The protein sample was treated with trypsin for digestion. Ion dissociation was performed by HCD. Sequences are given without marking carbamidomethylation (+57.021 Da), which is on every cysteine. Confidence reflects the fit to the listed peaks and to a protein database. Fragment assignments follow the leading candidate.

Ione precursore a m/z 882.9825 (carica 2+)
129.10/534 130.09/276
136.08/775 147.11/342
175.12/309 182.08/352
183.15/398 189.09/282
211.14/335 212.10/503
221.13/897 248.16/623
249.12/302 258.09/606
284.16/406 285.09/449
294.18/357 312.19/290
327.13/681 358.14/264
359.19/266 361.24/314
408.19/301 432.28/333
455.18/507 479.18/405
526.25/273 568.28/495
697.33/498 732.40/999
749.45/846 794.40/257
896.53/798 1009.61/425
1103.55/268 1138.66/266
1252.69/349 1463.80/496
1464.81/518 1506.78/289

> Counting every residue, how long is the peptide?
It contains 16 residues.

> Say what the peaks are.
y1 +K (147.11), y2 +T (248.16), y3 +I (361.24), y4 +A (432.28), y7 +GFL (749.45), y8 +F (896.53), y9 +L (1009.61), y11 +DQ (1252.69), y13 +PN (1463.80), y13²⁺ (732.40), b2 +TS (189.09), y1-H2O (129.10), y1-NH3 (130.09), b3-H2O (284.16), int(PND) (327.13), int(NDQ) (358.14), y13+i (1464.81)

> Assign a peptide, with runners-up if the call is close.
1. TSLPNDQLFGFLAITK (99%)

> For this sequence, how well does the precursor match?
The m/z should be 882.9802 in theory, so the error is +2.6 ppm.

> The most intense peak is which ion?
m/z 732.40 represents y13²⁺, namely the last 13 residues (PNDQLFGFLAITK), charge 2+.

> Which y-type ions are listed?
y1, y2, y3, y4, y7, y8, y9, y11 and y13.

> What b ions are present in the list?
b2.